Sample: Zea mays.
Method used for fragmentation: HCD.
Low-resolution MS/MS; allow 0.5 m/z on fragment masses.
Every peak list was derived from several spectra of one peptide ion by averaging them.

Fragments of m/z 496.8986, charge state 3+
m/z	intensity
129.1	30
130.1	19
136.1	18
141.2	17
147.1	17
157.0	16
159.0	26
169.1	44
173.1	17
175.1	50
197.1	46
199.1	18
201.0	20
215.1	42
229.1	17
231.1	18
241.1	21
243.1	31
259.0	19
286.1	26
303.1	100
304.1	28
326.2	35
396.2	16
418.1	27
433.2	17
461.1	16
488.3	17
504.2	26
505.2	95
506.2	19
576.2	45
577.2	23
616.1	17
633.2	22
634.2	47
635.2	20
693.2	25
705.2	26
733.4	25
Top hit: IEPVESEEASDQR
Conf.: almost certain
Matched intensity: 44%; Order not shown by the fragments: I1-E2, P3-E5, S6-E7
Fragment assignments:
157.0: y1-H2O
175.1: y1
215.1: a2
243.1: b2
286.1: y2-NH3
303.1: y2
418.1: y3
461.1: y8²⁺
505.2: y4
506.2: y4 M+1
576.2: y5
577.2: y5 M+1
705.2: y6